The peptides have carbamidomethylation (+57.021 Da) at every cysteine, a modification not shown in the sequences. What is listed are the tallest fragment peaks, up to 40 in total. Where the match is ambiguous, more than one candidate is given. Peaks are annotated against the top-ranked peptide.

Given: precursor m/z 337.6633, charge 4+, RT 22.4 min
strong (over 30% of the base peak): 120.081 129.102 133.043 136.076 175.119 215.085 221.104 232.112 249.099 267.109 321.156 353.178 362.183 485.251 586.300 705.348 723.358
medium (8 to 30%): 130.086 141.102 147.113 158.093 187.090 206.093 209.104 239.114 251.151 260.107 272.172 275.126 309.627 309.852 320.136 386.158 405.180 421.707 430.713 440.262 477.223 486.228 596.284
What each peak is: 175.119 y1 +R; 485.251 y3 +FY; 586.300 y4 +T; 723.358 y5 +H; 362.183 y5 2+; 430.713 y6 2+ +H; 260.107 b2 +VC; 158.093 y1-NH3; 321.156 y2-NH3; 705.348 y5-H2O; 353.178 y5-H2O 2+; 421.707 y6-H2O 2+; 486.228 y7-H2O 2+; 232.112 a2; 221.104 internal HT-H2O; 239.114 internal HT; 249.099 internal EH-H2O; 267.109 internal EH; 275.126 internal HH; 120.081 imm F; 133.043 imm C(cam); 136.076 imm Y
Possible identities:
#1 VCVEHHTFYR: confident, 99%
Modified residues: only the fixed ones | Elemental formula: C60H86N18O16S | Calculated monoisotopic mass: 1346.6190 Da | Matched intensity: 72% | Backbone bonds with an ion: 6 of 9 | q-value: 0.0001 | Order taken from the database: V1-C2, V3-E4, F8-Y9

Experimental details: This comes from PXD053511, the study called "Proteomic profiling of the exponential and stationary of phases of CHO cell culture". Biological source: Cricetulus griseus. The sample: strain: CHO-K1GS (non-antibody producing); material: cell pellet; medium: CD FortiCHO with 4 mM L-glutamine; treatment: cycloheximide before harvest; dose: 100 µg/ml for 5 min; time: 96 h (exponential phase). Digestion of the proteins employed trypsin. MS/MS on Orbitrap Eclipse, fragmentation by HCD.